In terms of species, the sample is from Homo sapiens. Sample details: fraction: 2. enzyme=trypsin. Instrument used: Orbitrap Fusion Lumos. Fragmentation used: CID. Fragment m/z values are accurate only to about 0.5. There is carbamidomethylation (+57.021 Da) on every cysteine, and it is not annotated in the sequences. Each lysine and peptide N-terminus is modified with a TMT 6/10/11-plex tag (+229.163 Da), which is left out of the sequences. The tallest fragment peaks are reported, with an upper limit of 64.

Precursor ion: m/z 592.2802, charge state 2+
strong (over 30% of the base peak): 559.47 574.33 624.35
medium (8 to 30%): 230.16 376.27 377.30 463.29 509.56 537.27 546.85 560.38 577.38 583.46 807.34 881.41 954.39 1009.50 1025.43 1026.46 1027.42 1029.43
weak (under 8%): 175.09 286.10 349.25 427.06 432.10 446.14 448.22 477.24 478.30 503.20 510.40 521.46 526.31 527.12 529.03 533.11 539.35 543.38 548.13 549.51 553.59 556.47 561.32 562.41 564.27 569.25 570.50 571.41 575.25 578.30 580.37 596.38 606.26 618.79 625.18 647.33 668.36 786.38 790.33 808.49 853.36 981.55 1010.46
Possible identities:
#1 FCSPCQR - 99%
Precursor mass error: -1.6 ppm; Intensity explained: 31%; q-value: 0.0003; Protein match: rRNA N(6)-adenosine-methyltransferase ZCCHC4 (ZCCHC4, Q9H5U6); Residues: 379-385; Organism: Homo sapiens; Measured neutral mass: 1182.546 Da; Residues whose order the peaks leave open: none
Ion assignments: 175.09 y1, 286.10 y2-NH3, 349.25 a1, 377.30 b1, 446.14 y3-NH3, 463.29 y3, 537.27 b2, 583.46 prec-H2O 2+, 596.38 a3, 606.26 b3-H2O, 624.35 b3, 625.18 b3 13C, 647.33 y5, 790.33 y6-NH3, 807.34 y6, 808.49 y6 13C, 881.41 b5, 1009.50 b6, 1010.46 b6 13C